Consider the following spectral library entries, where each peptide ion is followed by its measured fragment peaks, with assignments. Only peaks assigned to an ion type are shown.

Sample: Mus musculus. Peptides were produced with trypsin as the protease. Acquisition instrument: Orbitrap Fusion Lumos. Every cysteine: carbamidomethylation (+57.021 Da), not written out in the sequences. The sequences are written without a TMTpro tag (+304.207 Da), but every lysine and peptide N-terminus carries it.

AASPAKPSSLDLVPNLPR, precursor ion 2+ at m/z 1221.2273
175.121 Th, 9 = y1 / 212.104 Th, 15 = int. PN / 255.146 Th, 13 = y2-NH3 /
272.173 Th, 8 = y2 / 305.216 Th, 26 = cleaved tag / 376.251 Th, 32 = b1 /
385.256 Th, 8 = y3 / 419.293 Th, 9 = a2 / 447.292 Th, 30 = b2 /
534.325 Th, 43 = b3 / 579.326 Th, 14 = y5-NH3 / 596.350 Th, 67 = y5 /
601.406 Th, 14 = int. PAK / 695.423 Th, 9 = y6 / 702.418 Th, 10 = b5 /
808.508 Th, 100 = y7 / 817.481 Th, 15 = b11 2+ / 874.029 Th, 8 = b12 2+ /
923.548 Th, 22 = y8 / 954.566 Th, 12 = y15 2+ / 998.079 Th, 7 = y16 2+ /
1106.721 Th, 13 = a6 / 1134.718 Th, 22 = b6 / 1307.743 Th, 65 = y12
Estimated confidence: 0.99

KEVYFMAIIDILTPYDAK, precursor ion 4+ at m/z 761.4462
104.053 Th, 6 = immonium M / 120.081 Th, 7 = immonium F / 136.076 Th, 8 = immonium Y /
199.182 Th, 3 = int. II-CO / 201.124 Th, 3 = int. EV-CO / 215.140 Th, 4 = int. LT /
227.175 Th, 2 = int. II / 229.119 Th, 3 = int. EV / 233.130 Th, 14 = int. PY-CO /
261.125 Th, 3 = int. PY / 305.216 Th, 4 = cleaved tag / 342.205 Th, 4 = int. IID /
369.266 Th, 1 = b1 2+ / 376.152 Th, 8 = int. PYD / 413.242 Th, 1 = int. AIID /
433.786 Th, 5 = b2 2+ / 449.257 Th, 8 = y5 2+ / 451.322 Th, 15 = y1 /
483.319 Th, 11 = b3 2+ / 499.778 Th, 1 = y6 2+ / 522.360 Th, 19 = y2 /
564.851 Th, 27 = b4 2+ / 637.386 Th, 24 = y3 / 638.387 Th, 58 = b5 2+ /
703.907 Th, 44 = b6 2+ / 704.408 Th, 50 = b6 2+ iso1 / 739.425 Th, 93 = b7 2+ /
739.927 Th, 100 = b7 2+ iso1 / 795.967 Th, 19 = b8 2+ / 796.470 Th, 28 = b8 2+ iso1 /
800.451 Th, 12 = y4 / 852.507 Th, 2 = b9 2+ / 853.006 Th, 3 = b9 2+ iso1 /
866.560 Th, 2 = b2 / 897.505 Th, 27 = y5 / 910.027 Th, 20 = b10 2+ /
910.525 Th, 33 = b10 2+ iso1 / 965.637 Th, 2 = b3 / 998.559 Th, 4 = y6 /
1094.619 Th, 1 = y7-NH3 / 1111.664 Th, 1 = b4-NH3 / 1128.695 Th, 1 = b4 /
1252.687 Th, 1 = b16-NH3 2+ / 1275.759 Th, 1 = b5 / 1276.758 Th, 2 = b5 iso1 /
1322.731 Th, 4 = y9-NH3 / 1323.723 Th, 4 = y9-NH3 iso1 / 1435.820 Th, 1 = y10-NH3
Estimated confidence: 0.99

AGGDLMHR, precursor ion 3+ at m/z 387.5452
104.053 Th, 31 = immonium M / 110.072 Th, 40 = immonium H / 112.088 Th, 7 = immonium R-NH3 /
115.051 Th, 4 = int. GG / 156.593 Th, 14 = y2 2+ / 157.110 Th, 4 = y1-H2O /
158.093 Th, 14 = y1-NH3 / 173.058 Th, 2 = int. GD / 175.120 Th, 91 = y1 /
222.114 Th, 5 = y3 2+ / 230.078 Th, 4 = int. GGD / 241.113 Th, 3 = int. MH-CO /
269.107 Th, 17 = int. MH / 278.658 Th, 5 = y4 2+ / 294.167 Th, 9 = y2-H2O /
295.152 Th, 18 = y2-NH3 / 305.216 Th, 33 = cleaved tag / 312.179 Th, 57 = y2 /
348.259 Th, 9 = a1 / 376.253 Th, 27 = b1 / 426.194 Th, 9 = y3-NH3 /
433.275 Th, 32 = b2 / 443.220 Th, 75 = y3 / 462.300 Th, 5 = a3 /
490.296 Th, 35 = b3 / 539.276 Th, 5 = y4-NH3 / 556.307 Th, 23 = y4 /
605.323 Th, 100 = b4 / 671.330 Th, 7 = y5 / 690.417 Th, 3 = a5 /
718.412 Th, 8 = b5 / 728.356 Th, 4 = y6 / 785.374 Th, 13 = y7
Estimated confidence: 0.99

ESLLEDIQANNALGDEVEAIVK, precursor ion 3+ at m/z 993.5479
101.071 Th, 6 = immonium Q / 102.055 Th, 4 = immonium E / 173.056 Th, 3 = int. GD /
183.114 Th, 3 = int. SL-H2O / 186.088 Th, 6 = int. AN / 200.103 Th, 2 = int. QA /
201.086 Th, 2 = int. EA / 201.124 Th, 7 = int. SL / 229.094 Th, 7 = int. NN /
229.120 Th, 6 = int. DI / 242.151 Th, 4 = int. IQ / 245.078 Th, 9 = int. ED /
286.140 Th, 4 = int. LGD / 302.099 Th, 5 = int. GDE / 305.215 Th, 8 = cleaved tag /
340.153 Th, 2 = int. LED-H2O / 344.146 Th, 2 = int. DEV / 357.180 Th, 3 = int. DIQ /
358.162 Th, 7 = int. LED / 371.169 Th, 6 = int. ANNA / 401.167 Th, 2 = int. GDEV /
415.185 Th, 3 = int. LGDE / 428.187 Th, 3 = int. QANN / 434.257 Th, 15 = b1 /
451.322 Th, 64 = y1 / 521.292 Th, 12 = b2 / 550.390 Th, 73 = y2 /
606.379 Th, 6 = a3 / 616.369 Th, 4 = b3-H2O / 634.375 Th, 42 = b3 /
663.475 Th, 28 = y3 / 719.466 Th, 3 = a4 / 734.513 Th, 24 = y4 /
747.460 Th, 40 = b4 / 845.546 Th, 5 = y5-H2O / 863.555 Th, 24 = y5 /
876.503 Th, 28 = b5 / 962.625 Th, 8 = y6 / 973.517 Th, 5 = b6-H2O /
991.530 Th, 100 = b6 / 1076.623 Th, 5 = a7 / 1086.608 Th, 3 = b7-H2O /
1091.672 Th, 3 = y7 / 1104.615 Th, 40 = b7 / 1204.672 Th, 3 = a8 /
1206.695 Th, 3 = y8 / 1214.655 Th, 3 = b8-H2O / 1232.675 Th, 23 = b8 /
1263.718 Th, 10 = y9 / 1303.711 Th, 8 = b9 / 1376.800 Th, 2 = y10 /
1417.754 Th, 3 = b10 / 1531.812 Th, 2 = b11
Estimated confidence: 0.99